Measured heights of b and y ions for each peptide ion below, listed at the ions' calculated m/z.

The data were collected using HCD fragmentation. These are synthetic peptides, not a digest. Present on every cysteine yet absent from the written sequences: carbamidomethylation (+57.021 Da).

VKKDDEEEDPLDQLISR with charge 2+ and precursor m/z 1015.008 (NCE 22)
941.541 / 100 = y8,
1088.474 / 73 = b9,
901.426 / 57 = y15++,
616.378 / 41 = y5,
1413.638 / 28 = b12,
973.447 / 19 = b8,
1056.568 / 18 = y9,
586.320 / 18 = b5,
1443.696 / 17 = y12,
1673.750 / 13 = y14,
1185.611 / 12 = y10,
844.405 / 11 = b7,
262.151 / 11 = y2,
175.119 / 10 = y1,
1314.654 / 10 = y11,
471.293 / 7 = b4,
228.171 / 7 = b2,
375.235 / 6 = y3

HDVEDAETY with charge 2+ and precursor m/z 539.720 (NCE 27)
796.311 / 100 = b7,
182.081 / 63 = y1,
283.129 / 63 = y2,
667.268 / 42 = b6,
897.358 / 35 = b8,
596.231 / 26 = b5,
449.183 / 12 = b8++,
253.093 / 10 = b2,
481.204 / 10 = b4,
352.162 / 7 = b3,
334.138 / 4 = b6++,
398.659 / 3 = b7++,
412.171 / 1 = y3,
298.619 / 1 = b5++

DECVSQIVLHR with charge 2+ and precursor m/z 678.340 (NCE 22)
852.505 / 100 = y7,
556.306 / 74 = y9++,
405.107 / 51 = b3,
425.262 / 50 = y3,
312.178 / 42 = y2,
175.119 / 41 = y1,
620.827 / 39 = y10++,
524.330 / 38 = y4,
951.573 / 27 = y8,
765.473 / 24 = y6,
637.414 / 22 = y5,
832.351 / 20 = b7,
931.419 / 19 = b8,
1181.562 / 19 = b10,
504.176 / 17 = b4,
245.077 / 11 = b2,
1044.503 / 9 = b9,
591.208 / 7 = b5,
1111.604 / 6 = y9,
476.290 / 6 = y8++

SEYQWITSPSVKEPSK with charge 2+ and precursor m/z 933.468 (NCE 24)
1059.568 / 100 = y10,
1172.652 / 60 = y11,
871.488 / 48 = y8,
694.283 / 46 = b5,
825.430 / 46 = y14++,
331.198 / 44 = y3,
1358.731 / 36 = y12,
958.520 / 32 = y9,
1535.738 / 31 = b13,
508.204 / 22 = b4,
807.367 / 20 = b6,
380.145 / 16 = b3,
588.335 / 14 = y5,
743.899 / 13 = y13++,
217.082 / 12 = b2,
908.415 / 10 = b7,
460.240 / 10 = y4,
679.869 / 10 = y12++,
147.113 / 8 = y1,
995.447 / 8 = b8,
1486.790 / 4 = y13,
1278.600 / 4 = b11,
234.145 / 3 = y2

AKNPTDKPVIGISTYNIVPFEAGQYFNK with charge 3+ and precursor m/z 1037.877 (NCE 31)
1200.568 / 100 = y10,
1299.637 / 26 = y11,
850.454 / 24 = b16++,
600.788 / 20 = y10++,
200.139 / 19 = b2,
906.996 / 19 = b17++,
756.367 / 14 = y6,
827.405 / 13 = y7,
627.310 / 10 = b6,
1064.610 / 9 = b10,
1234.715 / 9 = b12,
755.405 / 8 = b7,
261.156 / 7 = y2,
1412.721 / 7 = y12,
1103.516 / 6 = y9,
1526.764 / 6 = y13,
571.287 / 5 = y4,
408.224 / 5 = y3,
147.113 / 4 = y1,
650.322 / 4 = y11++,
699.346 / 4 = y5,
711.901 / 4 = b14++,
951.526 / 4 = b9,
793.433 / 3 = b15++

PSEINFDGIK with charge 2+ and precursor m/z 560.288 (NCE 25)
1022.515 / 100 = y9,
935.483 / 63 = y8,
693.357 / 40 = y6,
806.441 / 39 = y7,
185.092 / 32 = b2,
317.218 / 31 = y3,
314.135 / 26 = b3,
803.357 / 18 = b7,
147.113 / 16 = y1,
427.219 / 14 = b4,
579.314 / 11 = y5,
973.463 / 6 = b9,
432.245 / 6 = y4,
541.262 / 5 = b5,
860.378 / 4 = b8,
511.761 / 1 = y9++,
260.197 / 1 = y2

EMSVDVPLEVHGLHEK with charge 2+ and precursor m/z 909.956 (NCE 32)
1158.627 / 100 = y10,
720.379 / 15 = y6,
1257.695 / 13 = y11,
1372.722 / 13 = y12,
583.320 / 12 = y5,
579.817 / 11 = y10++,
348.122 / 11 = b3,
562.218 / 10 = b5,
629.351 / 9 = y11++,
819.447 / 8 = y7,
261.090 / 8 = b2

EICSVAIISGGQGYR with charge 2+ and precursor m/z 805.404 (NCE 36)
1021.543 / 100 = y10,
837.421 / 76 = y8,
724.337 / 60 = y7,
950.505 / 48 = y9,
637.305 / 25 = y6,
1207.643 / 24 = y12,
1120.611 / 15 = y11,
243.134 / 13 = b2,
175.119 / 13 = y1,
1367.674 / 10 = y13,
403.165 / 9 = b3,
580.284 / 6 = y5,
660.302 / 5 = b6,
395.204 / 5 = y3,
490.197 / 4 = b4,
523.262 / 3 = y4,
589.265 / 2 = b5,
338.182 / 2 = y2

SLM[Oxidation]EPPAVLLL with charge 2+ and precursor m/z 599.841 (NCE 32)
841.412 / 100 = b8,
954.496 / 56 = b9,
245.186 / 48 = y2,
742.344 / 40 = b7,
132.102 / 14 = y1,
722.481 / 7 = y7,
477.201 / 7 = b4,
201.123 / 5 = b2,
348.159 / 5 = b3,
574.254 / 4 = b5

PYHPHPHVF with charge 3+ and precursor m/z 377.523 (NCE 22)
433.706 / 100 = b7++,
166.086 / 57 = y1,
483.241 / 40 = b8++,
367.193 / 35 = y6++,
499.266 / 30 = y4,
398.182 / 29 = b3,
517.254 / 24 = y8++,
733.378 / 20 = y6,
265.155 / 15 = y2,
316.651 / 12 = b5++,
632.294 / 11 = b5,
435.722 / 9 = y7++,
261.123 / 6 = b2,
866.406 / 5 = b7